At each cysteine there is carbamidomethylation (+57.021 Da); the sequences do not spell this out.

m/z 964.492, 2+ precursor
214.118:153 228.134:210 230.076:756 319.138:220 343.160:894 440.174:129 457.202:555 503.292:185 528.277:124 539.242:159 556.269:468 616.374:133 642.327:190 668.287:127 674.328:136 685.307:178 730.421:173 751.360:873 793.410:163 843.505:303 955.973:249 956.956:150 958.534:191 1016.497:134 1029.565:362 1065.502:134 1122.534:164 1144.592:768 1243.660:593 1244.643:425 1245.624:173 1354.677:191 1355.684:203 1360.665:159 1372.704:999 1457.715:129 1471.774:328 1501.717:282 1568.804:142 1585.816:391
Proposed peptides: none found
Several fragments fit a peptide of similar m/z: NDINVEVDADLNLNNKK (2+, m/z 964.49): 230.076 b_2; 343.160 b_3; 457.202 b_4; 503.292 y_4; 556.269 b_5; 616.374 y_5; 730.421 y_6; 843.505 y_7; 958.534 y_8; 1029.565 y_9; 1144.592 y_10; 1243.660 y_11; 1372.704 y_12; 1471.774 y_13; 1585.816 y_14

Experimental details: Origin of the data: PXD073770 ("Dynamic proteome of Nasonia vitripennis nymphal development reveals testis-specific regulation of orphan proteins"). Sample from Nasonia vitripennis. Proteins were proteolysed with trypsin. Spectrometer: Q Exactive HF.